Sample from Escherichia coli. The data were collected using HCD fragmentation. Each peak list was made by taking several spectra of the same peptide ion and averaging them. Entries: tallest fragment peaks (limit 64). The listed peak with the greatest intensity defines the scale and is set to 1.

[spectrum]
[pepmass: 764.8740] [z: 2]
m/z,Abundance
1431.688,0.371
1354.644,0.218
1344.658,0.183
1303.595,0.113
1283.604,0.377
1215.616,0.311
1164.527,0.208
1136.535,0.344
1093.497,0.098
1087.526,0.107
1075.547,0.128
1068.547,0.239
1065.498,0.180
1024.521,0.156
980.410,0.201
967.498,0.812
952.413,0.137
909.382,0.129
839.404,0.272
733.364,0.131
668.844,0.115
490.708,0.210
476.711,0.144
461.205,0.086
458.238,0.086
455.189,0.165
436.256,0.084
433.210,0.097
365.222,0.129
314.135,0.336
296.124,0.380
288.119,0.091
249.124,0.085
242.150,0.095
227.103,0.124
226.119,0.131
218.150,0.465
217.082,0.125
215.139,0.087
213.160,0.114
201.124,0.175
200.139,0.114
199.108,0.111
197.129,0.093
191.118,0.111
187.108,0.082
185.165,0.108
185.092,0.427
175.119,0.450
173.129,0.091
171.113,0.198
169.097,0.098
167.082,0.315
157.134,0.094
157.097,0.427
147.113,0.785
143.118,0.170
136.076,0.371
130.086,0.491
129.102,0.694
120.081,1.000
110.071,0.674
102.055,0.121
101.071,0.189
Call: PSEFTPNNAIAFAK with a sodium ion in place of a proton (+21.982 Da) (unlocalised)
Reliability: firm, 99%
Protein: Lactaldehyde dehydrogenase (aldA, P25553)
Residues: 177-190
Species: Escherichia coli
Ion assignments:
- imm(F), 120.081
- y(1)-H2O+, 129.102
- y(1)-NH3+, 130.086
- y(1)+, 147.113
- a(2)+, 157.097
- b(2)-H2O+, 167.082
- b(2)+, 185.092
- y(2)-H2O+, 200.139
- y(2)-NH3+, 201.124
- y(2)+, 218.150
- y(3)+, 365.222
- y(4)+, 436.256
- a(9)+, 952.413
- b(9)+, 980.410
- a(10)+, 1065.498
- b(10)+, 1093.497
- a(11)+, 1136.535
- b(11)+, 1164.527
- y(12)+, 1344.658
- y(13)+, 1431.688